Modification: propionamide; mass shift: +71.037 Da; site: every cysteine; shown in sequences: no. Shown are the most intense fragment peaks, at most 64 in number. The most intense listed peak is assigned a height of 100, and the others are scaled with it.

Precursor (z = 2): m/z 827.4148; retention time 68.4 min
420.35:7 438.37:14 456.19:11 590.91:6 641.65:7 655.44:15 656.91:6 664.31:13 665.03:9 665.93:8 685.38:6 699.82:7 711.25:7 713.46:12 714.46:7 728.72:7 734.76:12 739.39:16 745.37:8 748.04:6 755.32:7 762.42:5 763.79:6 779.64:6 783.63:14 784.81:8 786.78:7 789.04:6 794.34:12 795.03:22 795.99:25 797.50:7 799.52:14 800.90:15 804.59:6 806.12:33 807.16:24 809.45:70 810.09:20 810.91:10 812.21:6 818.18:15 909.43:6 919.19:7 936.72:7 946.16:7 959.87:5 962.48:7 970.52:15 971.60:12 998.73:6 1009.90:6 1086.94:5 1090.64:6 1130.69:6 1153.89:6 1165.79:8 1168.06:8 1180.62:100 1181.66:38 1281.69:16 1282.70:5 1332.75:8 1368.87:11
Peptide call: VSVSTPISEVYESEK (leaning)
Measured neutral mass: 1652.815 Da
Explained peaks: 456.19: b5-18, 590.91: y10^2, 655.44: y5, 734.76: y13^2, 970.52: y8, 971.60: y8 isotope, 1180.62: y10, 1181.66: y10 isotope, 1281.69: y11, 1282.70: y11 isotope, 1368.87: y12

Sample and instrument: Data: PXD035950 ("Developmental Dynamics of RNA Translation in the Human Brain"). The biological source of the sample is Homo sapiens. Conditions of this sample: material: neurons. Digestion was done with trypsin. Fragment spectra were generated by CID and measured on LTQ Orbitrap Velos. MS2 resolution: low (0.5 m/z tolerance).